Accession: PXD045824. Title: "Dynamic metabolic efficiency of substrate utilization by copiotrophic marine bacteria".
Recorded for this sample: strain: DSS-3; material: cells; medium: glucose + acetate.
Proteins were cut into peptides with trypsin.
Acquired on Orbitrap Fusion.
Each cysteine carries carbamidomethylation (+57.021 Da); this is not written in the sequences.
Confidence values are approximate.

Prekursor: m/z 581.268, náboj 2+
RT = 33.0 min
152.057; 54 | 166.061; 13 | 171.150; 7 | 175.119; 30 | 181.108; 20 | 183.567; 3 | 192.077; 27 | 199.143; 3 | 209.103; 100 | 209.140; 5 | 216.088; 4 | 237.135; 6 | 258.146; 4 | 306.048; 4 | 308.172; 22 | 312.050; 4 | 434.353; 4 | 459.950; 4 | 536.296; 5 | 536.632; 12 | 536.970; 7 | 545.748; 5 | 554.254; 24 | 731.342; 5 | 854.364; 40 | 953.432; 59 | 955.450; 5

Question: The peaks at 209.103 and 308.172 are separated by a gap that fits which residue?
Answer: Gap of 99.069 observed, consistent with residue mass 99.068 for valine (V).

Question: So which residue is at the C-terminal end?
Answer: R, that is, arginine.

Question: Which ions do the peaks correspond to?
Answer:
mz,ion
175.12,y1
181.11,a2
209.10,b2
209.14,internal HV-CO
237.14,internal HV
308.17,b3
545.75,y9^2
554.25,y4
854.36,y7
953.43,y8

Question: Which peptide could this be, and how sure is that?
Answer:
1. AHVNADTYDR	99%